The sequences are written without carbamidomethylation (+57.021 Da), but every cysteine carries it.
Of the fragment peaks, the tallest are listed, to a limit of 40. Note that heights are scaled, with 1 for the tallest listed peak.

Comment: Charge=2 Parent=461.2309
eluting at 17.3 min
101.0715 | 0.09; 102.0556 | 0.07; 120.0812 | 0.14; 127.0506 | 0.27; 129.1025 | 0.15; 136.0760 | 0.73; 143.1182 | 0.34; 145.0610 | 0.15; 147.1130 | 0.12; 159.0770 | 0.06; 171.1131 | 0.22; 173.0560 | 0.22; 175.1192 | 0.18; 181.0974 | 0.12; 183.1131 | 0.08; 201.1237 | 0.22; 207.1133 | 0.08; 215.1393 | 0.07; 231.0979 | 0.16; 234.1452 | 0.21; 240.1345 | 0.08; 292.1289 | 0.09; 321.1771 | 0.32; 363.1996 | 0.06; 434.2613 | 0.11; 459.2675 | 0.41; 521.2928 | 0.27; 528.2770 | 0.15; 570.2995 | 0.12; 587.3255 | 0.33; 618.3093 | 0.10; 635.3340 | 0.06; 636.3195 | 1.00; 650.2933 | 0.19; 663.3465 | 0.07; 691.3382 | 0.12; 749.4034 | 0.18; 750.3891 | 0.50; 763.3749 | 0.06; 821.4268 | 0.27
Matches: {"GDLN(+0.98)SLSSK": "98%"}
Theoretical neutral mass: 920.4451 Da | Precursor mass error: +2.3 ppm | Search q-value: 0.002 | From protein: phosphoenolpyruvate carboxykinase (GTP) (LOC116303070, A0A6P8IMW7) | Position in protein: 39-47 | Precursor neutral mass: 920.447 Da | Stretches of unproven order: G1-D2
Explained peaks:
- y1-H2O, 129.10
- a2, 145.06
- y1, 147.11
- b2, 173.06
- y2, 234.15
- y3, 321.18
- y4, 434.26
- y5, 521.29
- y6-H2O, 618.31
- y6, 636.32
- y7, 749.40

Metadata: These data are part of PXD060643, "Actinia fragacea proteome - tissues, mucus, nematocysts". This one is from Actinia fragacea. The sample: extract: SDT buffer protein extract, trypsin digest. Proteins were digested with trypsin. Measured on Q Exactive HF (HCD).